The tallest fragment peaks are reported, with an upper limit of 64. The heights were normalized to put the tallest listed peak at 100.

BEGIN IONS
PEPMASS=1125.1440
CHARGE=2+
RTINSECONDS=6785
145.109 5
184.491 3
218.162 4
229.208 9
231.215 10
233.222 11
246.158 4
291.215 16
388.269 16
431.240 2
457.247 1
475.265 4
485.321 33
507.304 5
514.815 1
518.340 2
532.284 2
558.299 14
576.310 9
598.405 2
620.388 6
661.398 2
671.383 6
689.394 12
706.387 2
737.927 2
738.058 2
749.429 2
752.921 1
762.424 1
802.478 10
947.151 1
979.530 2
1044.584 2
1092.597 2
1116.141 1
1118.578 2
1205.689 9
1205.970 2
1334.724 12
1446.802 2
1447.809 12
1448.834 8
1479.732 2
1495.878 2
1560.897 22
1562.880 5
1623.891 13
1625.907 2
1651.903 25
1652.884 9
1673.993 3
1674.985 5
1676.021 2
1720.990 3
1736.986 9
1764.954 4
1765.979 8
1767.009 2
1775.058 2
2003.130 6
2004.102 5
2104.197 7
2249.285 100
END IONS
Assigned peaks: none made
Rank 1: no confident match

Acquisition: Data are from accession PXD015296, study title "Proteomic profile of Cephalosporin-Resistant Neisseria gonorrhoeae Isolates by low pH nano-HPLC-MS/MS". The sample originates from Neisseria gonorrhoeae. Sample details: material: cells; medium: GC agar; time: 20 h growth; extract: whole-cell lysate, tryptic peptides; itraq channels: reference strain ATCC 49226 (114) and three cephalosporin-resistant clinical isolates (115, 116, 117). Cleavage enzyme: trypsin. Instrument | Q Exactive.